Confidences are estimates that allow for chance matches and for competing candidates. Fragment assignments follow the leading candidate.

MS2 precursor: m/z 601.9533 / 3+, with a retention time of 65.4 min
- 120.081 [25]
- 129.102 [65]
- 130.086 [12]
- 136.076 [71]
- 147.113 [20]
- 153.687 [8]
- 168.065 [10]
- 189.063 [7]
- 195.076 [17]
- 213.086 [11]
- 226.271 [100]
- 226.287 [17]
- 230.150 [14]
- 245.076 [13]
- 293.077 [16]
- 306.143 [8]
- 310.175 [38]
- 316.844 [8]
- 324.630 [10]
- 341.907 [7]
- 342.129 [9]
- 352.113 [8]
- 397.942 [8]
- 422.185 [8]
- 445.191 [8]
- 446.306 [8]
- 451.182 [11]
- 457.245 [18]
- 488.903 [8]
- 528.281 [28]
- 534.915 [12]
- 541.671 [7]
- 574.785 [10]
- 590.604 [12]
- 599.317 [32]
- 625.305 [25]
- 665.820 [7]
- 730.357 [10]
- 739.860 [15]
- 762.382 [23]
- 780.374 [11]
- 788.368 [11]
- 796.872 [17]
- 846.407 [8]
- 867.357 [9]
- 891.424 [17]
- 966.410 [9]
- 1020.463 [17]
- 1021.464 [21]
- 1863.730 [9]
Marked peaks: 147.113 -> y1 +K; 310.175 -> y2 +Y; 457.245 -> y3 +F; 528.281 -> y4 +A; 599.317 -> y5 +A; 762.382 -> y6 +Y; 891.424 -> y7 +E; 1020.463 -> y8 +E; 574.785 -> y9²⁺ +K; 625.305 -> y10²⁺ +T; 796.872 -> y13²⁺ +DEV; 129.102 -> y1-H2O; 130.086 -> y1-NH3; 730.357 -> y12-H2O²⁺; 788.368 -> y13-NH3²⁺; 195.076 -> b2-NH3; 213.086 -> internal PD; 230.150 -> internal TK; 245.076 -> internal DE; 306.143 -> internal YAA; 342.129 -> internal PDE; 445.191 -> internal DEVT; 120.081 -> F immonium; 136.076 -> Y immonium; 1021.464 -> y8 iso1
Peptide matches:
  NPDEVTKEEYAAFYK (99%)
Theoretical neutral mass: 1802.8363 Da; Mass error: +1.0 ppm; Protein match: Histidine kinase/HSP90-like ATPase domain-containing protein (CHLRE_09g386750v5, A8J1U1); Measured neutral mass: 1802.838 Da

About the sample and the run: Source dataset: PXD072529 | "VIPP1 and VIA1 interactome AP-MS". Species in the dataset: Synechocystis sp. PCC 6803 and Chlamydomonas reinhardtii. The sample: extract: co-immunoprecipitation eluate, in-gel trypsin digest. Enzymatic digestion was performed using trypsin. The spectra were recorded with HCD fragmentation.